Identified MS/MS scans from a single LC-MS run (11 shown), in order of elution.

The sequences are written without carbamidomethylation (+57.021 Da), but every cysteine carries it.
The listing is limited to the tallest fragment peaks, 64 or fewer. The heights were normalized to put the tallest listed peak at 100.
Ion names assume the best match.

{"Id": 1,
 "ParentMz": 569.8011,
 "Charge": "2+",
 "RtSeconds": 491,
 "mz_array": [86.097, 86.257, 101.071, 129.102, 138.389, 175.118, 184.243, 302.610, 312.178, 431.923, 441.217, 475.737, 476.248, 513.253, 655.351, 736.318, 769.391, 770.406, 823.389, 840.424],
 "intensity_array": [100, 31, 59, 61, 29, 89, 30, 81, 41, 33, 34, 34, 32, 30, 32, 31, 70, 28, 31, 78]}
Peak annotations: y1 (175.118), y2 (312.178), y3 (441.217), y5 (655.351), y6 (769.391), y7 (840.424), y9(2+) (513.253), y7-NH3 (823.389), y8-H2O(2+) (475.737), immonium L/I (86.097), immonium Q (101.071)
Best candidate: IGQANTLEHR, 99%
Chemical formula: C47H79N17O16
Share of listed intensity explained: 63%
Bonds covered: 7 of 9
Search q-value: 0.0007
Protein match: Inorganic pyrophosphatase (ASPBRDRAFT_117387, A0A1L9UVQ2)

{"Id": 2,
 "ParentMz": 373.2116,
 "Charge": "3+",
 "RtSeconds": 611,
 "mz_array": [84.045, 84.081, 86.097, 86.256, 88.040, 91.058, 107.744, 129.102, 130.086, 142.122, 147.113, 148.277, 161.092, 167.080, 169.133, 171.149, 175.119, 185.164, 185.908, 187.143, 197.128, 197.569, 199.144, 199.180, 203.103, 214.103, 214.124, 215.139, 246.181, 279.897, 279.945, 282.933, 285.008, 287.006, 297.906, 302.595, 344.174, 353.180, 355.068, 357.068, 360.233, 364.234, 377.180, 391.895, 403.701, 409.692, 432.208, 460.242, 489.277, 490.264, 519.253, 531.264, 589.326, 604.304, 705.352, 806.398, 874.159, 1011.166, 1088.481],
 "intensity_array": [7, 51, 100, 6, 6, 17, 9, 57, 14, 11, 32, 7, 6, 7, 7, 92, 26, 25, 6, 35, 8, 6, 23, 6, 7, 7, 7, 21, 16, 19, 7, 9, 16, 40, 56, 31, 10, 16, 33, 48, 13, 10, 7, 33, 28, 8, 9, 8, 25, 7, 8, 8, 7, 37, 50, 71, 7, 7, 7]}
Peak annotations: y1 (175.119), y3 (360.233), y4 (489.277), y5 (604.304), y6 (705.352), y6(2+) (353.180), y7 (806.398), y7(2+) (403.701), y8(2+) (460.242), b2 (199.144), y6-H2O(2+) (344.174), a2 (171.149), immonium E-H2O (84.045), immonium K-NH3 (84.081), immonium L/I (86.097), immonium D (88.040)
Best candidate: VVITTDEGKR, 99%
Chemical formula: C47H84N14O17
Share of listed intensity explained: 45%
Bonds covered: 7 of 9
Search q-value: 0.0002
Protein match: Acetyl-coenzyme A synthetase (ASPBRDRAFT_43884, A0A1L9UH34)

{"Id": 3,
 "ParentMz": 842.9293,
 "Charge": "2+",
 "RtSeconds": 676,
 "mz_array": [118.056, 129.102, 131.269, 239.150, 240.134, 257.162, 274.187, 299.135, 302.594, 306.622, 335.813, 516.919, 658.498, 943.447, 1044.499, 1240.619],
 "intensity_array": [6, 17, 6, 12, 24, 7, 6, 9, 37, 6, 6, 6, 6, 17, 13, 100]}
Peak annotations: y2 (274.187), y8 (943.447), y9 (1044.499), y11 (1240.619), y2-NH3 (257.162), b3-H2O (299.135)
Best candidate: TSQKPVTPEQGEEVR, 90%
Chemical formula: C70H117N21O27
Share of listed intensity explained: 55%
Bonds covered: 4 of 14
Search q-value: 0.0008
Protein match: GTP-binding protein rhoA (ASPBRDRAFT_44979, A0A1L9UGC6)

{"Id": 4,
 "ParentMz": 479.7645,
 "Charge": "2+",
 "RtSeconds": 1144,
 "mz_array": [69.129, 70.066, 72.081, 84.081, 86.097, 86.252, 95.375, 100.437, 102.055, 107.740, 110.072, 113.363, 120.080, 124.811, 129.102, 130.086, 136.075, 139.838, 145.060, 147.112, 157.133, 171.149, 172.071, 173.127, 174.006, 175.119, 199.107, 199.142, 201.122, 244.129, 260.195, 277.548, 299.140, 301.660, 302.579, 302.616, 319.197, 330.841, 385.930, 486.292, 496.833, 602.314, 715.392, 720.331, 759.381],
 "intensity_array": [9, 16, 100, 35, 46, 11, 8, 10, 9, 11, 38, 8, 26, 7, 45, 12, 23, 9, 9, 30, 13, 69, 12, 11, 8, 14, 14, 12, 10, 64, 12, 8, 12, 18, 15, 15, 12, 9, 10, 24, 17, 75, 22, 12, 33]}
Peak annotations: y1 (147.112), y3 (319.197), y6 (602.314), y6(2+) (301.660), y7 (715.392), b2 (145.060), b3 (244.129), y1-H2O (129.102), y1-NH3 (130.086), y2-NH3 (201.122), immonium P (70.066), immonium V (72.081), immonium K-NH3 (84.081), immonium L/I (86.097), immonium E (102.055)
Best candidate: SGVLPGETAK, 99%
Chemical formula: C41H71N11O15
Share of listed intensity explained: 51%
Bonds covered: 5 of 9
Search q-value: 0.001
Protein match: Actin cytoskeleton-regulatory complex protein END3 (ASPBRDRAFT_193607, A0A1L9UTR0)

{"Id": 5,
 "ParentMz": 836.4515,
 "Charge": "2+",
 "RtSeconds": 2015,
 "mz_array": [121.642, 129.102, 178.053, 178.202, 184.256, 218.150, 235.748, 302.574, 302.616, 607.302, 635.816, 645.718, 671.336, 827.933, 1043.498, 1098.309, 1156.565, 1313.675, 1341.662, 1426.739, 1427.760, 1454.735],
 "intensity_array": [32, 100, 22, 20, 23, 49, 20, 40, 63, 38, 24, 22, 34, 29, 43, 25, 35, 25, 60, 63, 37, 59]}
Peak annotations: y2 (218.150), b11 (1043.498), b12 (1156.565), b13(2+) (607.302), b14(2+) (635.816), b15 (1341.662), b15(2+) (671.336), b16 (1454.735), a15 (1313.675), p-NH3(2+) (827.933)
Best candidate: RPGGQQFSGGALGGAIKA, 90%
Chemical formula: C72H118N24O22
Share of listed intensity explained: 46%
Bonds covered: 6 of 17
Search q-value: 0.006
Protein match: Eukaryotic translation initiation factor 3 subunit C (NIP1, A0A1L9UYV2)

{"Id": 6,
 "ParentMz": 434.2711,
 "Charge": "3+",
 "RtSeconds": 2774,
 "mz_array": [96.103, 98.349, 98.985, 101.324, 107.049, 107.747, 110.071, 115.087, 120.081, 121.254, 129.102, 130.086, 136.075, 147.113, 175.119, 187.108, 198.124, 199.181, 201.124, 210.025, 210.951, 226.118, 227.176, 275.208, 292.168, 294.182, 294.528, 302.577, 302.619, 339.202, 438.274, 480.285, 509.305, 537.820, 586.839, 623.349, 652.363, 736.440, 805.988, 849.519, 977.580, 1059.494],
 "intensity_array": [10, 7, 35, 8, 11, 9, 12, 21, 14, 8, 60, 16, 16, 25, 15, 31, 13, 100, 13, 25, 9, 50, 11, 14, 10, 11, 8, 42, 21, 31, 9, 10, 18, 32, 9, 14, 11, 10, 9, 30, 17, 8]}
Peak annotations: y1 (147.113), y2 (275.208), y3 (438.274), y4 (509.305), y5 (623.349), y6 (736.440), y7 (849.519), y8 (977.580), y9(2+) (537.820), b2 (227.176), y1-H2O (129.102), y1-NH3 (130.086), a2 (199.181), IPQ internal (339.202), immonium Y (136.075)
Best candidate: LIPQLLNAYKK, 99%
Chemical formula: C62H105N15O15
Share of listed intensity explained: 49%
Bonds covered: 9 of 10
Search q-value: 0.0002
Protein match: Importin N-terminal domain-containing protein (ASPBRDRAFT_56481, A0A1L9UGB0)

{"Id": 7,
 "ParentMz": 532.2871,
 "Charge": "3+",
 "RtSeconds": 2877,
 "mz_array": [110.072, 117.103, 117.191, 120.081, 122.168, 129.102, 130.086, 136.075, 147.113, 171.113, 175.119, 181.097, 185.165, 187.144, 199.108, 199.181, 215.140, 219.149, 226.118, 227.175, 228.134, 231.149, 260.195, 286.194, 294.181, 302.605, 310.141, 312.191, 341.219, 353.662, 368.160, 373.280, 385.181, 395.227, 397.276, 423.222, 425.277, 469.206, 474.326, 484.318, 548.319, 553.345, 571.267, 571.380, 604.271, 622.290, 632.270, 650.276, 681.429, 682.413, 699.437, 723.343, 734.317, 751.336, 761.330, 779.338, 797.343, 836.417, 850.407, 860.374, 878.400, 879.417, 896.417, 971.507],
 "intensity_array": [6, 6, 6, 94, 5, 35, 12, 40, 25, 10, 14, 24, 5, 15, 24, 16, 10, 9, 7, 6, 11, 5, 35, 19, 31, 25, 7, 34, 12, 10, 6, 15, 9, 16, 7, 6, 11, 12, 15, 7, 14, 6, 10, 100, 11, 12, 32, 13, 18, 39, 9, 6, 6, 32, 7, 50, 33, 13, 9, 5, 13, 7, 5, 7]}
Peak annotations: y1 (147.113), y2 (260.195), y3 (373.280), y3(2+) (187.144), y4 (474.326), y5 (571.380), y5(2+) (286.194), y6 (699.437), b6 (650.276), b7 (797.343), b8 (896.417), y1-H2O (129.102), y1-NH3 (130.086), y6-H2O (681.429), y6-NH3 (682.413), y6-H2O(2+) (341.219), b5-H2O (469.206), b6-H2O (632.270), b7-H2O (779.338), b8-H2O (878.400), PT-CO internal (171.113), PT-H2O internal (181.097), PT internal (199.108), IL-CO internal (199.181), TI internal (215.140), QP internal (226.118), IL internal (227.175), VQ internal (228.134), PTI-H2O internal (294.181), PTI internal (312.191), GYF internal (368.160), PTIL internal (425.277), immonium F (120.081), immonium Y (136.075)
Best candidate: EGDKGYFVQPTILK, 99%
Chemical formula: C74H115N17O22
Share of listed intensity explained: 74%
Bonds covered: 8 of 13
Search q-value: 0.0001
Protein match: aldehyde dehydrogenase (NAD(+)) (ASPBRDRAFT_33923, A0A1L9U790)

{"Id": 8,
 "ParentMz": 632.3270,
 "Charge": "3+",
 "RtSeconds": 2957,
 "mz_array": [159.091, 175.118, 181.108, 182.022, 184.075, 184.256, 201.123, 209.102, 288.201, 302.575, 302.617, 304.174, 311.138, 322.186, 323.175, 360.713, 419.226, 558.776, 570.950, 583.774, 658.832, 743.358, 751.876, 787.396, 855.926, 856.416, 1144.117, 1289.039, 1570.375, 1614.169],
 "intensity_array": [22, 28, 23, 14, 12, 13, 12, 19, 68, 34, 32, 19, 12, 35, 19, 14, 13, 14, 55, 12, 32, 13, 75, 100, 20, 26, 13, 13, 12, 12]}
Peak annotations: y1 (175.118), y5(2+) (323.175), y9(2+) (558.776), y11(2+) (658.832), y12(2+) (751.876), y13(2+) (787.396), y14(2+) (855.926), y14(3+) (570.950), b3 (322.186), y12-NH3(2+) (743.358), b3-H2O (304.174), HA-CO internal (181.108), SL internal (201.123), HA internal (209.102), immonium W (159.091)
Best candidate: ALHAWSLVAWDEQGRR, 90%
Chemical formula: C85H127N27O23
Share of listed intensity explained: 62%
Bonds covered: 7 of 15
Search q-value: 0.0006
Protein match: Uncharacterized protein (ASPBRDRAFT_193969, A0A1L9UUE7)

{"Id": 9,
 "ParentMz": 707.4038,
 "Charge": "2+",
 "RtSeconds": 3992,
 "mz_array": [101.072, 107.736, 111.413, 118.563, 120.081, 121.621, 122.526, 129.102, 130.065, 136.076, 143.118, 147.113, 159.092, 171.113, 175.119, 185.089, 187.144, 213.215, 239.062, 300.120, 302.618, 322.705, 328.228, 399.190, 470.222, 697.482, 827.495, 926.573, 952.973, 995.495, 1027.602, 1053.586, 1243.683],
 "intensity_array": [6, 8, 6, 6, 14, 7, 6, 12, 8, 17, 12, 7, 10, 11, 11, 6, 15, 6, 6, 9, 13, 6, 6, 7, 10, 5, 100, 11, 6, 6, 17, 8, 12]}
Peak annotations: y1 (175.119), y7 (827.495), y8 (926.573), y9 (1027.602), y11 (1243.683), b2 (171.113), b5-H2O (470.222), a2 (143.118)
Best candidate: VASETVPEILSLR, 90%
Chemical formula: C62H108N16O21
Share of listed intensity explained: 47%
Bonds covered: 5 of 12
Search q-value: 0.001
Protein match: Serine hydroxymethyltransferase (ASPBRDRAFT_43425, A0A1L9UK25)

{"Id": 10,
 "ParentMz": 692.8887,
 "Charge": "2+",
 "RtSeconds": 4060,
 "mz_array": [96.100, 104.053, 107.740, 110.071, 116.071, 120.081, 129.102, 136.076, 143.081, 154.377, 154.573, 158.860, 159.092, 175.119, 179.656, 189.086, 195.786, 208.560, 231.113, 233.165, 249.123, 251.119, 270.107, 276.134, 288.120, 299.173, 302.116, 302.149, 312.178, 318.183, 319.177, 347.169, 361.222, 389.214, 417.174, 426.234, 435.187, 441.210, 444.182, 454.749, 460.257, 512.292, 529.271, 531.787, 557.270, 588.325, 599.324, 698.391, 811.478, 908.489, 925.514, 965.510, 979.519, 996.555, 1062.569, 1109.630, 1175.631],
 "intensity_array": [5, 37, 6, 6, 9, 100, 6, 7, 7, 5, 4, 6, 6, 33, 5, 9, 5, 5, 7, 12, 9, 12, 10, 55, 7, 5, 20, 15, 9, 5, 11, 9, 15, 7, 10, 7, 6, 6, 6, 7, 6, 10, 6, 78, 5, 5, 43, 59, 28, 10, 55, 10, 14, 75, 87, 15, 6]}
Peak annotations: y1 (175.119), y2 (312.178), y4 (512.292), y5 (599.324), y6 (698.391), y7 (811.478), y8 (925.514), y9 (996.555), y10 (1109.630), b3 (276.134), b4 (389.214), b5 (460.257), y8-NH3 (908.489), y8-NH3(2+) (454.749), y9-NH3 (979.519), b6-NH3 (557.270), a4 (361.222), IAN internal (299.173), immonium H (110.071), immonium F (120.081)
Best candidate: AGFIANLVSSLHR, 99%
Chemical formula: C62H101N19O17
Share of listed intensity explained: 54%
Bonds covered: 9 of 12
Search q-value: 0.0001
Protein match: linoleate 8R-lipoxygenase (ASPBRDRAFT_127895, A0A1L9UH05)

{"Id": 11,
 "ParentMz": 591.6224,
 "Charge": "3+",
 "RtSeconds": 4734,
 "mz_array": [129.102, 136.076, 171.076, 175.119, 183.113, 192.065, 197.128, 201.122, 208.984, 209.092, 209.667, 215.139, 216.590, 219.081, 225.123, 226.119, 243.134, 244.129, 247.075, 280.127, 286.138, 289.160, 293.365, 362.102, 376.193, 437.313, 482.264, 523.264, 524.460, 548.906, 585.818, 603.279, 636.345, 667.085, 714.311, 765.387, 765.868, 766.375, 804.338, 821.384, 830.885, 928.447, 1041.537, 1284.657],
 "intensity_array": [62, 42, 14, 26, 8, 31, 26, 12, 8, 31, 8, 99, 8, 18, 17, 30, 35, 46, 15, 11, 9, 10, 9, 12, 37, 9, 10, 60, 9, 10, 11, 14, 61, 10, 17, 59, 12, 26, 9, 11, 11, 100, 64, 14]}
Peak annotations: y1 (175.119), y2 (289.160), y3 (376.193), y4 (523.264), y5 (636.345), y6 (765.387), y7 (928.447), y8 (1041.537), y10 (1284.657), y12(2+) (765.868), b2 (243.134), y13-H2O(2+) (821.384), b2-H2O (225.123), b6-H2O (714.311), a2 (215.139), DM-CO internal (219.081), DK internal (244.129), DM internal (247.075), DMD internal (362.102), immonium Y (136.076)
Best candidate: LEDMDKLYELFSNR, 99%
Chemical formula: C78H121N19O26S
Share of listed intensity explained: 66%
Bonds covered: 10 of 13
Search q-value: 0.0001
Protein match: Alcohol dehydrogenase-like N-terminal domain-containing protein (ASPBRDRAFT_45633, A0A1L9UCB3)

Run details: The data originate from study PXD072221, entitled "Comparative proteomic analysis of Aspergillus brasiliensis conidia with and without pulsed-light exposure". Origin (species): Aspergillus brasiliensis CBS 101740. Sample conditions: strain: CBS 101740; material: conidia; treatment: untreated control; dose: 0 J/cm2. Protein digestion was performed with trypsin. What were the spectra measured on? Q Exactive HF.